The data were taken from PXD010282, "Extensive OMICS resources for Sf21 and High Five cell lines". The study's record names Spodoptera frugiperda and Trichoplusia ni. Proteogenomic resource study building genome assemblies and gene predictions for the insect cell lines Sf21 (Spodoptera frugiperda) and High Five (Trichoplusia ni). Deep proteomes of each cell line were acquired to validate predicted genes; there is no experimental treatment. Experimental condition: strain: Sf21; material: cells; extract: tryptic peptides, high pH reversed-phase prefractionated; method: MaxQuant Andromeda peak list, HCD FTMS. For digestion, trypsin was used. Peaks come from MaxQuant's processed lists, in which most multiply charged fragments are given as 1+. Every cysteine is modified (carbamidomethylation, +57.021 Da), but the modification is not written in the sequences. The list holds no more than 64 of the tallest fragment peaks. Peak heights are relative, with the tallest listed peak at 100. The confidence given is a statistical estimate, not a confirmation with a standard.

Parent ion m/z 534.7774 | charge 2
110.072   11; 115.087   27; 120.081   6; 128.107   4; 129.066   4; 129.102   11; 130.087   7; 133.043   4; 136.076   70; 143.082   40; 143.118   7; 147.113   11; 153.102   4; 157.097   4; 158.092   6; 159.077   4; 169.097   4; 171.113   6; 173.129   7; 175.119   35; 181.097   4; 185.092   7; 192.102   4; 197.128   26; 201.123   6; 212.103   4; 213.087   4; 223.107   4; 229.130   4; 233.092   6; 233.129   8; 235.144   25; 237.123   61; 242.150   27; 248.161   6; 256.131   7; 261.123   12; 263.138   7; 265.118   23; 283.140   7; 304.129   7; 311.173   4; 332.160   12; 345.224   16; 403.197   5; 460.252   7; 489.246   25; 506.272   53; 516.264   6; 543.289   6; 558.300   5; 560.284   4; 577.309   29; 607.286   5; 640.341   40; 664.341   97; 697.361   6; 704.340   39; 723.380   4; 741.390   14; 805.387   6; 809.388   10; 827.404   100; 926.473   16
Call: AAVYSAPYAR
P(correct): 99%
Modified residues: none | Chemical formula: C49H73N13O14 | Theoretical neutral mass: 1067.5400 Da | Precursor error: +0.2 ppm | Bonds covered: 6 of 9 | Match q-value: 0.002 | Precursor neutral mass: 1067.540 Da
Annotation: 827.404: y(7) | 664.341: y(6) | 136.076: Imm-Y | 506.272: y(4) | 143.082: b(2) | 175.119: y(1) | 577.309: y(5) | 115.087: a(2) | 242.150: b(3) | 235.144: int. VY-CO | 489.246: y(4)-NH3 | 926.473: y(8) | 332.160: int. APY | 261.123: int. PY | 809.388: y(7)-H2O | 233.129: int. PY-CO | 143.118: int. AV-CO | 256.131: int. SAP | 263.138: int. VY | 805.387: b(8)-H2O | 171.113: int. AV | 158.092: y(1)-NH3 | 403.197: int. APYA | 229.130: y(2)-NH3 | 159.077: int. SA | 560.284: y(5)-NH3 | 169.097: int. AP